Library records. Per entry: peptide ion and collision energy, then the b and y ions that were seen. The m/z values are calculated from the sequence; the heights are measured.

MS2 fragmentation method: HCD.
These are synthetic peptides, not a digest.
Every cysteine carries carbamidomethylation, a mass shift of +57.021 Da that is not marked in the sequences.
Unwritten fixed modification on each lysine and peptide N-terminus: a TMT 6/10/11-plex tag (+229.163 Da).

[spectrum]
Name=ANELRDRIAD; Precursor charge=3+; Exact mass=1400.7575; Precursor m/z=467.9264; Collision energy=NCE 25
m/z,I(rel),Annotation
134.045,3.0,y1
205.082,2.0,y2
407.243,2.0,b5²⁺
415.250,2.0,b2
429.743,100.0,y7²⁺
464.756,8.0,b6²⁺
474.267,4.0,y4
544.293,41.0,b3
589.294,2.0,y5

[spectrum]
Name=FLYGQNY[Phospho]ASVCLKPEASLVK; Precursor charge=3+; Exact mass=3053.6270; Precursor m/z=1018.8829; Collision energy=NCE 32
m/z,I(rel),Annotation
376.276,44.0,y1
377.239,36.0,b1
475.344,13.0,y2
490.323,33.0,b2
588.428,4.0,y3
653.386,23.0,b3
665.429,24.0,y8²⁺
675.460,8.0,y4
710.407,8.0,b4
721.971,12.0,y9²⁺
746.497,11.0,y5
801.986,30.0,y10²⁺
838.466,12.0,b5
851.521,6.0,y11²⁺
895.036,7.0,y12²⁺
930.555,12.0,y13²⁺
952.509,4.0,b6
972.593,100.0,y7
1042.028,85.0,b13²⁺
1190.594,5.0,b16²⁺
1195.539,6.0,b7
1201.631,21.0,y17²⁺
1266.576,5.0,b8
1283.163,19.0,y18²⁺
1339.705,9.0,y19²⁺
1340.187,14.0,b19²⁺
1452.676,5.0,b10

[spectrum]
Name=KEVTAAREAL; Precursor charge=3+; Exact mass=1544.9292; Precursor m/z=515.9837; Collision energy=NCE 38
m/z,I(rel),Annotation
132.102,38.0,y1
203.139,22.0,y2
294.218,26.0,b1²⁺
358.739,100.0,b2²⁺
408.273,34.0,b3²⁺
458.797,33.0,b4²⁺
488.283,3.0,y4
494.316,72.0,b5²⁺
529.834,47.0,b6²⁺
559.320,10.0,y5
630.357,24.0,y6
672.406,3.0,b8²⁺
731.405,29.0,y7
830.473,21.0,y8
959.516,13.0,y9

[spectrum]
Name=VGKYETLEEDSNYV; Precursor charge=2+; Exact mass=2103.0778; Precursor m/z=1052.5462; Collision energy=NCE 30
m/z,I(rel),Annotation
281.150,6.0,y2
329.239,8.0,b1
386.260,2.0,b2
395.193,1.0,y3
625.381,13.0,b7²⁺
689.903,26.0,b8²⁺
743.518,3.0,b3
754.424,21.0,b9²⁺
811.938,87.0,b10²⁺
855.454,34.0,b11²⁺
906.581,3.0,b4
912.475,100.0,b12²⁺
994.007,43.0,b13²⁺
1035.624,7.0,b5
1136.672,3.0,b6
1249.756,5.0,b7
1378.798,5.0,b8
1507.841,3.0,b9
1622.868,3.0,b10
1709.900,2.0,b11

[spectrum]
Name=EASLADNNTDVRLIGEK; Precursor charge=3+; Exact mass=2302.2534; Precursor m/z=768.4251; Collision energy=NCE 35
m/z,I(rel),Annotation
359.213,16.0,b1
376.276,38.0,y1
430.250,9.0,b2
472.808,3.0,y6²⁺
505.318,5.0,y2
517.282,10.0,b3
522.342,100.0,y7²⁺
562.340,22.0,y3
579.856,2.0,y8²⁺
630.366,15.0,b4
675.424,13.0,y4
687.401,4.0,y10²⁺
701.403,14.0,b5
744.423,32.0,y11²⁺
788.508,10.0,y5
801.936,4.0,y12²⁺
816.430,28.0,b6
837.455,5.0,y13²⁺
893.997,3.0,y14²⁺
930.473,7.0,b7
937.513,8.0,y15²⁺
964.500,7.0,b16²⁺
973.031,11.0,y16²⁺
1260.591,24.0,b10

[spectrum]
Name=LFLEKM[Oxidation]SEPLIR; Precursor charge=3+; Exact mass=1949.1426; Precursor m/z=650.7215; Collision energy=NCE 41
m/z,I(rel),Annotation
175.119,100.0,y1
288.203,7.0,y2
343.254,53.0,b1
401.287,2.0,y3
490.323,36.0,b2
498.340,95.0,y4
545.357,29.0,b5²⁺
603.407,33.0,b3
609.858,1.0,y8²⁺
618.875,4.0,b6²⁺
627.382,21.0,y5
662.391,3.0,b7²⁺
714.414,18.0,y6
726.912,10.0,b8²⁺
732.449,24.0,b4
804.455,1.0,y11²⁺
831.981,2.0,b10²⁺
888.523,2.0,b11²⁺

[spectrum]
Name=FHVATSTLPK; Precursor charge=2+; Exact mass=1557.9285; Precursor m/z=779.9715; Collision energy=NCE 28
m/z,I(rel),Annotation
376.276,7.0,y1
377.239,32.0,b1
473.328,100.0,y2
514.298,40.0,b2
586.413,13.0,y3
591.856,16.0,y9²⁺
613.366,52.0,b3
684.403,25.0,b4
687.460,11.0,y4
774.492,17.0,y5
785.451,12.0,b5
872.483,7.0,b6
875.540,23.0,y6
946.577,54.0,y7
973.530,10.0,b7
1045.646,19.0,y8
1086.615,28.0,b8
1182.704,16.0,y9